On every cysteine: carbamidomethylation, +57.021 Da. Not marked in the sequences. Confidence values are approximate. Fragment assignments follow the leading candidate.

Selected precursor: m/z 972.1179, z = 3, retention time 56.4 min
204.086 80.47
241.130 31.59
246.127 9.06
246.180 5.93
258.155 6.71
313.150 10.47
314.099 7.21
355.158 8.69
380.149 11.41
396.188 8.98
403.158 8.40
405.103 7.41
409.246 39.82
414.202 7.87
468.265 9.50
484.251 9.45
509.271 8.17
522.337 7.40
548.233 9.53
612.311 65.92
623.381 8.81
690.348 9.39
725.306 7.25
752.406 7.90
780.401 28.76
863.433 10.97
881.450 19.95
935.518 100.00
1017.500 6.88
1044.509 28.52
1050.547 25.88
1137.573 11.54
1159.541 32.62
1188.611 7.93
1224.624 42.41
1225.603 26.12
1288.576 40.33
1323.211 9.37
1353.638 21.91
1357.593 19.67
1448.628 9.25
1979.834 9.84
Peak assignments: 246.18 y2 +VK, 409.25 y3 +Y, 522.34 y4 +I, 623.38 y5 +T, 935.52 y8 +PTN, 468.27 y8^2+, 1050.55 y9 +D, 1137.57 y10 +S, 1224.62 y11 +S, 1353.64 y12 +E, 258.16 b2 +TR, 484.25 b4 +PE, 612.31 b5 +Q, 780.40 b7 +PA, 881.45 b8 +T, 1044.51 b9 +Y, 1159.54 b10 +D, 1288.58 b11 +E, 1448.63 b12 +C, 1979.83 b17, 241.13 b2-NH3, 863.43 b8-H2O, 752.41 a7, 313.15 internal PTN, 414.20 internal PTNT, 548.23 internal PATYD, 690.35 internal PTNTIY
Proposed sequence: TRPEQPATYDECLESSDPTNTIYVK, near certain, 99%
Mods: only the fixed ones | Bond coverage: 18 of 24 | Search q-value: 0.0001 | Protein match: Tyrosinase copper-binding domain-containing protein (DPMN_175475, A0A9D4E7C8) | Measured neutral mass: 2913.332 Da | Stretches of unproven order: T1-R2, P3-E4, P6-A7, P18-N20, V24-K25

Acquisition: The origin of the sample is Dreissena polymorpha. Digestion was done with trypsin. Data were collected on Q Exactive HF.